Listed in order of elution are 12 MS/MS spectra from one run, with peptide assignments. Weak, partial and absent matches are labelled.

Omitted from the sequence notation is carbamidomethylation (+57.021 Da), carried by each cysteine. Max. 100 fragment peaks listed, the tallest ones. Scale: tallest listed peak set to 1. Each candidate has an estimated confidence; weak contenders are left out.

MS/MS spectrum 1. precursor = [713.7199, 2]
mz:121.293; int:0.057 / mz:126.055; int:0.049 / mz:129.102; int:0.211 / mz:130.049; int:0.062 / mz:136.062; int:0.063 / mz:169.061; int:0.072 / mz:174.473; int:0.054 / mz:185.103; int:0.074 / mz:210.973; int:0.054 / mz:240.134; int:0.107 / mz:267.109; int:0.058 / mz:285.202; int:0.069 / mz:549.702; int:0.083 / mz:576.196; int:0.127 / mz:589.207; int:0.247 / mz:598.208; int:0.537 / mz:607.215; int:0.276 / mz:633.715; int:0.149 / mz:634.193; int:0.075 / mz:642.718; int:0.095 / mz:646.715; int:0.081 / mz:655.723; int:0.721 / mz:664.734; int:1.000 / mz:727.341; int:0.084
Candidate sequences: unassigned

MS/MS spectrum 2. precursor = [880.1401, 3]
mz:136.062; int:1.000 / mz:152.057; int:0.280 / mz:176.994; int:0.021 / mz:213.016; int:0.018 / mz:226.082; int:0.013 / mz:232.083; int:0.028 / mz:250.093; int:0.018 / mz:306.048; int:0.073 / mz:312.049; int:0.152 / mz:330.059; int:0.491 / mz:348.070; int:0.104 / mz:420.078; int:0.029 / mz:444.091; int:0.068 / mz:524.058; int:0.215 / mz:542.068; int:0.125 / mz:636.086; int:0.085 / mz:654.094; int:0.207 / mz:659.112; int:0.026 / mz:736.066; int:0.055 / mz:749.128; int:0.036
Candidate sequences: no peptide assigned

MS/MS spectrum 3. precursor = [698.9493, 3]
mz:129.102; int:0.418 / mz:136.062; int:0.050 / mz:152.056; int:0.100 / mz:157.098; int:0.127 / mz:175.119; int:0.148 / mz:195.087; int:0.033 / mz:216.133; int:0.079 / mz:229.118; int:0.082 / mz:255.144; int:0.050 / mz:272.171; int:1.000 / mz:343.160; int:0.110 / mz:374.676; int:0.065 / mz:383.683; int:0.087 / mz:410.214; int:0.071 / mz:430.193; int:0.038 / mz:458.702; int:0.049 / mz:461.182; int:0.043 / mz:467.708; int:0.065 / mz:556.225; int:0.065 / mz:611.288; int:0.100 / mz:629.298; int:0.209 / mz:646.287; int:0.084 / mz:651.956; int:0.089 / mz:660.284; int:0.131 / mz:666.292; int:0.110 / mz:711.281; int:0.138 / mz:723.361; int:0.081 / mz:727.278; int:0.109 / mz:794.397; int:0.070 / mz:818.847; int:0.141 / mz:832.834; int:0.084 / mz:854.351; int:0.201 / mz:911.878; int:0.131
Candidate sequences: no confident match

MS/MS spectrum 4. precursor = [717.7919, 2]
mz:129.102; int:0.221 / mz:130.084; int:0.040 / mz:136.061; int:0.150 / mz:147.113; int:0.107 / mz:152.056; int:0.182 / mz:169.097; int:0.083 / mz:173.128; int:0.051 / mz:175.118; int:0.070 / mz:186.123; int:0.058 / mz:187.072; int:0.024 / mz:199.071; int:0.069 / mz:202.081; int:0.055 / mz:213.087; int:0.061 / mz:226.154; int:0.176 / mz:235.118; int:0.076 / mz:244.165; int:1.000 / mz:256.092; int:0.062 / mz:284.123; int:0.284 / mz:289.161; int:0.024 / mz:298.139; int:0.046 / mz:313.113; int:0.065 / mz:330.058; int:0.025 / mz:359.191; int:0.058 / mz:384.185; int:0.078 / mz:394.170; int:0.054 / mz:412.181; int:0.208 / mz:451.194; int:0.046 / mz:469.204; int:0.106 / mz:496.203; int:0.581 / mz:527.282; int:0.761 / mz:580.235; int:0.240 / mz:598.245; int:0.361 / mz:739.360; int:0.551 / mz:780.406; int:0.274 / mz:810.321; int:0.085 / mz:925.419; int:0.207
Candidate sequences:
- GGVS[+79.9663]EGEPDPADPK (99%)
Fragment assignments:
244.17: y2+
527.28: y5+
496.20: internal-PDPAD
739.36: y7+
598.25: b7-H3PO4+
284.12: internal-GEP
129.10: y1-H2O+
412.18: b5-H3PO4+
925.42: y9+
226.15: y2-H2O+
147.11: y1+
469.20: b6-H3PO4+
810.32: b9-H3PO4+
169.10: internal-PA
213.09: internal-PD
359.19: y3+
186.12: a3+
187.07: internal-EG

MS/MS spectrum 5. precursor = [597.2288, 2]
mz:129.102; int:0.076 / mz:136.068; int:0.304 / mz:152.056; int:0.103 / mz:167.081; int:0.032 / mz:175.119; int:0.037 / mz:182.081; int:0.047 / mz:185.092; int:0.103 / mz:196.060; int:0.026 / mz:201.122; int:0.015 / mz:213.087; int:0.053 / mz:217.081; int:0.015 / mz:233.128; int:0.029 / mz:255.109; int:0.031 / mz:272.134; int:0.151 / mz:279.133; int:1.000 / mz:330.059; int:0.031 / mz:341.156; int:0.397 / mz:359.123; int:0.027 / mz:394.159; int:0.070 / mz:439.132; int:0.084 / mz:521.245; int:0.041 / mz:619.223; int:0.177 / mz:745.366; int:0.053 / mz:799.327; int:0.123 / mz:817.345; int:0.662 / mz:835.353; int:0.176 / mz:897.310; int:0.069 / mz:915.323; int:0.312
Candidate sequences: not identified

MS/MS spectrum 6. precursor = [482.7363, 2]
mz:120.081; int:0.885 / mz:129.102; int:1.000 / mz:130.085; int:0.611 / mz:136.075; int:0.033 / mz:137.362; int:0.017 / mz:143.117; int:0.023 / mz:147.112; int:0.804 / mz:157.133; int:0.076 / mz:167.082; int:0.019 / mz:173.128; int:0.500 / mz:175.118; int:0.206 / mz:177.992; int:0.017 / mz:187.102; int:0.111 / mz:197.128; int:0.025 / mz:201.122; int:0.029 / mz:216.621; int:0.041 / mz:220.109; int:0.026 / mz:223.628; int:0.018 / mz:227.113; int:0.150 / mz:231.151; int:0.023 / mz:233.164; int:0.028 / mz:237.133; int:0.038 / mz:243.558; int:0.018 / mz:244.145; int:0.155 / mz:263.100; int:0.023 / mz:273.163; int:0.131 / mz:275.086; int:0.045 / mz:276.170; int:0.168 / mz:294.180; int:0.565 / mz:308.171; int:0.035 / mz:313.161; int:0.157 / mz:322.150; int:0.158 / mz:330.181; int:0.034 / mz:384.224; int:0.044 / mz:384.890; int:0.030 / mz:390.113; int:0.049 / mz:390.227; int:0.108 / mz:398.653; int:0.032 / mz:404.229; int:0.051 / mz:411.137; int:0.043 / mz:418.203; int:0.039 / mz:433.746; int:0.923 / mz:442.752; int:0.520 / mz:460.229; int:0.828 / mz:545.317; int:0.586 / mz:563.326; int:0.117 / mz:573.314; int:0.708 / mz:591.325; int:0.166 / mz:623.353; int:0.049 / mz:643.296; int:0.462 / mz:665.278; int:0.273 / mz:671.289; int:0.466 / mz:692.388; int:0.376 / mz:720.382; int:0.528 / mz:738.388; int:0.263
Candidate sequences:
- SRS[+79.9663]FIFK (98%)
Fragment assignments:
129.10: y1-H2O+
433.75: prec-H3PO4++
120.08: immonium F
460.23: b4-H3PO4+
147.11: y1+
573.31: b5-H3PO4+
130.09: y1-NH3+
294.18: y2+
720.38: b6-H3PO4+
671.29: b5+
643.30: a5+
276.17: y2-H2O+
313.16: b3-H3PO4+
227.11: b2-NH3+
390.23: y6-H3PO4++
623.35: y5-H3PO4+
411.14: b3+

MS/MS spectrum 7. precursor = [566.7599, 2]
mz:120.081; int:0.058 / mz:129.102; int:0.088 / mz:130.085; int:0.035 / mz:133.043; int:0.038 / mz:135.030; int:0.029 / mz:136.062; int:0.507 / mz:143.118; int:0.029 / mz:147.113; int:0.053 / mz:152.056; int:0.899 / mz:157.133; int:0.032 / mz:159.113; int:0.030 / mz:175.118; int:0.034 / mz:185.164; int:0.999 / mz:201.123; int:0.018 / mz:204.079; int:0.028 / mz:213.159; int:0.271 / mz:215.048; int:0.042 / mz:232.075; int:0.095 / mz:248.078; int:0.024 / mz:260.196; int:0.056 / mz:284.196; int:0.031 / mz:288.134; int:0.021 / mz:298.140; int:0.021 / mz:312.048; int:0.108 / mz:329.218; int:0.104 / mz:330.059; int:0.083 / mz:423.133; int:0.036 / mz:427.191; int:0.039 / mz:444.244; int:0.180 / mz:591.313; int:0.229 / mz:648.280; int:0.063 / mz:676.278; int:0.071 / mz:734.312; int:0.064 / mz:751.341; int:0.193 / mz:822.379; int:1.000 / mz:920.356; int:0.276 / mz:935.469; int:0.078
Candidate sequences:
- VIACFDS[+79.9663]LK (99%)
Fragment assignments:
822.38: y7-H3PO4+
185.16: a2+
920.36: y7+
213.16: b2+
591.31: y5-H3PO4+
751.34: y6-H3PO4+
444.24: y4-H3PO4+
329.22: y3-H3PO4+
232.08: internal-AC
129.10: y1-H2O+
935.47: y8-H3PO4+
120.08: immonium F
260.20: y2+
147.11: y1+
427.19: y3+
133.04: immonium C(cam)
423.13: internal-CFD
130.09: y1-NH3+
284.20: b3+
204.08: internal-AC-CO

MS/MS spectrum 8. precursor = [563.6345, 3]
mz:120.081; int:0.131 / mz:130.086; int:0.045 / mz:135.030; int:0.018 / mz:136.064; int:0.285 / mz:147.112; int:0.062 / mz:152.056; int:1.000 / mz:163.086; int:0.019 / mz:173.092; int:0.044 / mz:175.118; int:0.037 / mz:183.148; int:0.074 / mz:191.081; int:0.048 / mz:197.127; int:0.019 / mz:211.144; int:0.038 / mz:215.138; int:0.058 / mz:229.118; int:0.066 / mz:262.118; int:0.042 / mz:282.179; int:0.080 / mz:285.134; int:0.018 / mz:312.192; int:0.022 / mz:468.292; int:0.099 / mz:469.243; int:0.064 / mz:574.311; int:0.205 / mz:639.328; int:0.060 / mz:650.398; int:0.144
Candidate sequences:
- EAVELPLTHFELYK (65%)
Fragment assignments:
574.31: y9++
120.08: immonium F
469.24: y7++
147.11: y1+
639.33: b6+
130.09: y1-NH3+
173.09: a2+
312.19: internal-PLT

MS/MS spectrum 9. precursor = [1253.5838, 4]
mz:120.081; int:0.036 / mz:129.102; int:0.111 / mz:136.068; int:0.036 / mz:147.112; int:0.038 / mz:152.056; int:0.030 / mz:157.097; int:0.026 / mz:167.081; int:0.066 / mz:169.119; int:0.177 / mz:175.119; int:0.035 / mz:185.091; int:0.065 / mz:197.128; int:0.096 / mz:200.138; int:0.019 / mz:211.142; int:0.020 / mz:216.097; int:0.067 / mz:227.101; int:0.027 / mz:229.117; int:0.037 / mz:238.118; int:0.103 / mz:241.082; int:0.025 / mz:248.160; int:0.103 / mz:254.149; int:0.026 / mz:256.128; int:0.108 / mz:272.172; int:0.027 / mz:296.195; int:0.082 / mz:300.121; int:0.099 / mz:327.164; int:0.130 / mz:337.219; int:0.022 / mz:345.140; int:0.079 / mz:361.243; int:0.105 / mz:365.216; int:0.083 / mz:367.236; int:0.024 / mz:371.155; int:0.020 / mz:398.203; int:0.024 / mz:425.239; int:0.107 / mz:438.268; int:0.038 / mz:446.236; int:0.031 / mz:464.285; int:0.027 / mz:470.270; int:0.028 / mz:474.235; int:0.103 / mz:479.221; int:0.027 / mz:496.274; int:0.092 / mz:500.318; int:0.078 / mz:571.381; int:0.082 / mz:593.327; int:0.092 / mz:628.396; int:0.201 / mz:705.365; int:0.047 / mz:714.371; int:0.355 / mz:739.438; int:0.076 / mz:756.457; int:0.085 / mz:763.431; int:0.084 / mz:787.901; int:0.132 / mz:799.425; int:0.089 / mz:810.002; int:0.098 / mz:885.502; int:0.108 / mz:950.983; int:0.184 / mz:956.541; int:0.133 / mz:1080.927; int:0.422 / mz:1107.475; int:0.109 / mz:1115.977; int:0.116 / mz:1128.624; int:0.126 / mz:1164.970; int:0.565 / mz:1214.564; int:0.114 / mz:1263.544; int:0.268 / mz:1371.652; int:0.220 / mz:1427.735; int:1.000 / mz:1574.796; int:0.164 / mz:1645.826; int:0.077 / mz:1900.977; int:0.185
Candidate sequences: no peptide assigned

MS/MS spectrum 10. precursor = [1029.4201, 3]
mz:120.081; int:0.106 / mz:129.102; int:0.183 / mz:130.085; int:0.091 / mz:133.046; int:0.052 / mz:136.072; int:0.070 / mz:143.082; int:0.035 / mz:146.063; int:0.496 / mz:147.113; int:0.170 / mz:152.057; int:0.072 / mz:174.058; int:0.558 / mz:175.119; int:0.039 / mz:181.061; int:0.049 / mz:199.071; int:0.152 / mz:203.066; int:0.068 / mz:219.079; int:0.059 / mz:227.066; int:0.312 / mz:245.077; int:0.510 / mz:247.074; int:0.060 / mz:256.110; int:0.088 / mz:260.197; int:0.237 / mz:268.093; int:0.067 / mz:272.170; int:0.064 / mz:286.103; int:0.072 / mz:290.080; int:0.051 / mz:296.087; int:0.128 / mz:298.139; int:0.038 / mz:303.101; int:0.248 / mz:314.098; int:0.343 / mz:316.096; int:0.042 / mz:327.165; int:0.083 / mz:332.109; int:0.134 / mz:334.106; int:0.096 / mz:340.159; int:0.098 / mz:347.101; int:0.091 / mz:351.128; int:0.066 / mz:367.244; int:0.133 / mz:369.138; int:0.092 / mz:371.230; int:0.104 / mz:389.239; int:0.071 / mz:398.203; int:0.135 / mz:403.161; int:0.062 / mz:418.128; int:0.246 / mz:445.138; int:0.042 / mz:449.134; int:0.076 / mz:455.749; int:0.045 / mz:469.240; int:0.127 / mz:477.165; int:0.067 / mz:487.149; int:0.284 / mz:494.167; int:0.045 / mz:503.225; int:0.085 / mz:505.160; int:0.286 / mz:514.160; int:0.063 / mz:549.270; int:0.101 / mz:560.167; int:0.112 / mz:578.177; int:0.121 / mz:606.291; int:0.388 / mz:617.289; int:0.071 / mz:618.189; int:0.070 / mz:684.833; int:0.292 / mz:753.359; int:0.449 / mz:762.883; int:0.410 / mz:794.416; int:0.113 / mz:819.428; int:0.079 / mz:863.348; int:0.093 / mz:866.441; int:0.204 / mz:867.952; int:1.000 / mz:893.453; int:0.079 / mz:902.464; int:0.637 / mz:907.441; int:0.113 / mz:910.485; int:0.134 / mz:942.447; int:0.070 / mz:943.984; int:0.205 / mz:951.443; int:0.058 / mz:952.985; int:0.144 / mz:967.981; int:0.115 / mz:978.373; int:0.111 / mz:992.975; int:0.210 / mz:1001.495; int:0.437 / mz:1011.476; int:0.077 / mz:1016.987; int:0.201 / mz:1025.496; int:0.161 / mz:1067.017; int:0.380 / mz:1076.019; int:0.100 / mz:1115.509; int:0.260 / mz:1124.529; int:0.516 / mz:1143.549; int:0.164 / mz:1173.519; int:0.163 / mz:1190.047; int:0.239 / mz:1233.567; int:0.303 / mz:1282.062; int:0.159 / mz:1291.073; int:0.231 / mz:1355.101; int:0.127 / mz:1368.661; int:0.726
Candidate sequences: unassigned

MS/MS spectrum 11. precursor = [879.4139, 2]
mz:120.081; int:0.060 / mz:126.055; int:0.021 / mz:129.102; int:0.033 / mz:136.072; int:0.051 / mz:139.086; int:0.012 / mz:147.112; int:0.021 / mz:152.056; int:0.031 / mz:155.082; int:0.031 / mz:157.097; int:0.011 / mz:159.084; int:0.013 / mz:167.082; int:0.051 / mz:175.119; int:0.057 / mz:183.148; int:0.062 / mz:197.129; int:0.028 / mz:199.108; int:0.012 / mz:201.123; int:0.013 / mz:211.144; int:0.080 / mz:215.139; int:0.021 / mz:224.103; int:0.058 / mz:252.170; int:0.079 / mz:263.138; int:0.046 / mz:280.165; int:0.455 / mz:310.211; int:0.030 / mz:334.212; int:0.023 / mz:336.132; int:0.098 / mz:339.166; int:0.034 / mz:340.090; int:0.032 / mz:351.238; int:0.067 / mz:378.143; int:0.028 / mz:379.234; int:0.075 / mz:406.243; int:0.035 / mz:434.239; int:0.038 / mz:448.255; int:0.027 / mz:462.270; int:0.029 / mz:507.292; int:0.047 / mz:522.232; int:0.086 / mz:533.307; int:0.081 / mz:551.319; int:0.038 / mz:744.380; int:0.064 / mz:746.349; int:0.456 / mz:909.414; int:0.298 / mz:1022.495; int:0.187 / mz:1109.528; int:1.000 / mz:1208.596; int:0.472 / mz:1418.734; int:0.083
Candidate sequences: no reliable match

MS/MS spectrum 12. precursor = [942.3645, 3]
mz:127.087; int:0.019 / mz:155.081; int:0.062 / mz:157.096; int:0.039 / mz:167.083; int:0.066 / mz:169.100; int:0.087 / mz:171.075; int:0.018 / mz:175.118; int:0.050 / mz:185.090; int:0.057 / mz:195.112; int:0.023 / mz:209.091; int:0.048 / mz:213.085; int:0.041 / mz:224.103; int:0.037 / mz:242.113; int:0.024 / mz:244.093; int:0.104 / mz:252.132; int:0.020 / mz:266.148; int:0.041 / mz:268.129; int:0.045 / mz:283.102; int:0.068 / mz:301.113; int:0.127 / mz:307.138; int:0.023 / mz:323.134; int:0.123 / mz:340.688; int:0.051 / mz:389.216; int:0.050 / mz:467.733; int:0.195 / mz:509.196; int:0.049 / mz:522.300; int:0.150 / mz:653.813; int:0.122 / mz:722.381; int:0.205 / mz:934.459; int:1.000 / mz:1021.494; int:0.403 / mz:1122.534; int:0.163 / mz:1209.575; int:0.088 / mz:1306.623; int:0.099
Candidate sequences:
- QPNEGSS[+79.9663]S[+79.9663]QEEEGPSTSPDAESLFR (30%)
- QPNEGS[+79.9663]SS[+79.9663]QEEEGPSTSPDAESLFR (30%)
- QPNEGS[+79.9663]S[+79.9663]SQEEEGPSTSPDAESLFR (30%)
The fragments leave the site open.
Fragment assignments, assuming the first:
934.46: y8+
1021.49: y9+
722.38: y6+
467.73: y8++
1122.53: y10+
522.30: y4+
301.11: internal-NEG
323.13: b3-NH3+
653.81: y12++
244.09: internal-NE
1306.62: y12+
1209.58: y11+
283.10: internal-NEG-H2O
167.08: internal-PS-H2O
155.08: internal-GP
185.09: internal-PS
175.12: y1+
509.20: b5-NH3+
209.09: b2-NH3+
213.09: internal-PD
157.10: internal-PS-CO
224.10: internal-GPS-H2O
242.11: internal-GPS
127.09: internal-GP-CO

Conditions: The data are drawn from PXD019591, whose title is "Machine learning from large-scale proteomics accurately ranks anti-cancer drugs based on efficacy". The material is from Homo sapiens. The sample: material: cancer cell line. The enzyme used for digestion was trypsin. The experiment used Q Exactive Plus as its mass spectrometer.